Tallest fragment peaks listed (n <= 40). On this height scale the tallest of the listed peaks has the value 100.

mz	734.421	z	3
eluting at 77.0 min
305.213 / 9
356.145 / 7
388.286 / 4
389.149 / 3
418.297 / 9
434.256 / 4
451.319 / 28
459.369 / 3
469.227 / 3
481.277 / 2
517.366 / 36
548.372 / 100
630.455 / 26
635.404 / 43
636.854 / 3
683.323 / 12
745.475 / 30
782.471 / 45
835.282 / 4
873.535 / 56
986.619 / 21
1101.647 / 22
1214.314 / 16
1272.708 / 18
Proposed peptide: (tmtpro)-LVIDQIDNGFFSPK(tmtpro)
Estimated confidence: near certain
Close rivals: n/a
Modified residues: a TMTpro tag on the N-terminus and a TMTpro tag on K14
Molecular formula: C90[13C]14H163N19[15N]4O28
Calculated mass: 2200.2389 Da
Backbone bonds with an ion: 12 of 13
Protein: Glycogen phosphorylase, liver form (PYGL, P06737)
Position in protein: 741-754
Order not fixed by the main ion series: N8-G9
Interpreted peaks:
| m/z | ion |
|---|---|
| 305.21 | tag ion |
| 418.30 | b1 |
| 451.32 | y1 |
| 517.37 | b2 |
| 548.37 | y2 |
| 630.46 | b3 |
| 635.40 | y3 |
| 745.48 | b4 |
| 782.47 | y4 |
| 873.54 | b5 |
| 986.62 | b6 |
| 1101.65 | b7 |
| 1272.71 | b9 |

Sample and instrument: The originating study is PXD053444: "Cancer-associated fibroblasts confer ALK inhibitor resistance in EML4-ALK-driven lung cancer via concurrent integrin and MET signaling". The sample comes from Homo sapiens. Digestion was done with trypsin. The data come from Q Exactive.